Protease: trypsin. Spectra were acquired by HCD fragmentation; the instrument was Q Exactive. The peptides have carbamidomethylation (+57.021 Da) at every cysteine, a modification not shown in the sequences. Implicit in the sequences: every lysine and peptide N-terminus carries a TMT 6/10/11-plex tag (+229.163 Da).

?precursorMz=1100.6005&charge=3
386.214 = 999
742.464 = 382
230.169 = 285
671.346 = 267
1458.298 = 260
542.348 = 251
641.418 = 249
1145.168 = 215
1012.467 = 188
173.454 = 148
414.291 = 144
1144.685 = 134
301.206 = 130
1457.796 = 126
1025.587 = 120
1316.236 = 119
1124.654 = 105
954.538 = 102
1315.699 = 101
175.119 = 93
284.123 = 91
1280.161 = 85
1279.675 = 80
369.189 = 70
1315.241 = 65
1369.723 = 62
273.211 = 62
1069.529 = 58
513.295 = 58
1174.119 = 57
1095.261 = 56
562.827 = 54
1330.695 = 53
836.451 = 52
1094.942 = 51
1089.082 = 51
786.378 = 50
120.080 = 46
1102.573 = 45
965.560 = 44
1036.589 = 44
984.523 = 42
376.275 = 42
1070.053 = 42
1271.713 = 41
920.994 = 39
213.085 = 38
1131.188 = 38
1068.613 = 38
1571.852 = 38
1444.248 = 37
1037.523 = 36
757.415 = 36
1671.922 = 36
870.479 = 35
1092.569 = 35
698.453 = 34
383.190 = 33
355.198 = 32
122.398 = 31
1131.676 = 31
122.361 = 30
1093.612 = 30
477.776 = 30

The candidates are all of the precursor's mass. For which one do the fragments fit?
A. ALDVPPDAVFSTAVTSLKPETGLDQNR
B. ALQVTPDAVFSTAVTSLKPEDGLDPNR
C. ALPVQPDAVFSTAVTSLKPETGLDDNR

Candidate B: ALQVTPDAVFSTAVTSLKPEDGLDPNR. b and y ions with a match: 3 for A, 19 for B and 3 for C.

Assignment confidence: 99%
Peak annotations: 120.080: imm F | 175.119: y1 | 213.085: internal PD | 230.169: cleaved tag | 273.211: a1 | 284.123: internal PDA | 301.206: b1 | 369.189: y3-NH3 | 383.190: internal PDAV | 386.214: y3 | 414.291: b2 | 542.348: b3 | 641.418: b4 | 671.346: y6 | 742.464: b5 | 786.378: y7 | 920.994: y15++ | 954.538: b7 | 1012.467: y9 | 1025.587: b8 | 1124.654: b9 | 1271.713: b10 | 1279.675: y22++ | 1315.241: b21++ | 1369.723: y10 | 1457.796: b24++ | 1458.298: b24++ iso1